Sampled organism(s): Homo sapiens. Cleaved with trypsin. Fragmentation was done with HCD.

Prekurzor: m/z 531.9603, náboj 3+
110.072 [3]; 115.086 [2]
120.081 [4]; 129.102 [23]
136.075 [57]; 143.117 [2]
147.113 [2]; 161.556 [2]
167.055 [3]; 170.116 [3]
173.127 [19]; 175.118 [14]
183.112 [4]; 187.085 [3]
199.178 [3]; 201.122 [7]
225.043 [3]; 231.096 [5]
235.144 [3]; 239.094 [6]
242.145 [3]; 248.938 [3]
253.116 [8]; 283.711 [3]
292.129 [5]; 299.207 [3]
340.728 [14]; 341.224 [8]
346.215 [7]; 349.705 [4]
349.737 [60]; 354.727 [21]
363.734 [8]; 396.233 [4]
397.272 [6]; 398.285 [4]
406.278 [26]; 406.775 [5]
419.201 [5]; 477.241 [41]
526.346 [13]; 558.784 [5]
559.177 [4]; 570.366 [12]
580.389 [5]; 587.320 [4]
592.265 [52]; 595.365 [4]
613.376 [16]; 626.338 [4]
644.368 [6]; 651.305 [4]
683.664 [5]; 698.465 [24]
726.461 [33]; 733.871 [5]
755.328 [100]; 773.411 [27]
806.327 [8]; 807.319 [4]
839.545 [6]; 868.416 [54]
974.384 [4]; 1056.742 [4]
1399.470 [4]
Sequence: RKLQSIIYDSNTR
Confidence: secure
PTMs: none
Intensity explained: 59%
Bond coverage: 8 of 12
Species: Homo sapiens
Observed mass: 1592.859 Da
Residues whose order the peaks leave open: R1-L3, S10-T12
Marked peaks: 136.075 immonium Y | 173.127 internal SI-CO | 175.118 y1+ | 183.112 internal SI-H2O | 201.122 internal SI | 354.727 b6-H2O++ | 363.734 b6++ | 398.285 b3+ | 477.241 y4+ | 526.346 b4+ | 592.265 y5+ | 595.365 b5-H2O+ | 613.376 b5+ | 698.465 a6+ | 726.461 b6+ | 755.328 y6+ | 839.545 b7+ | 868.416 y7+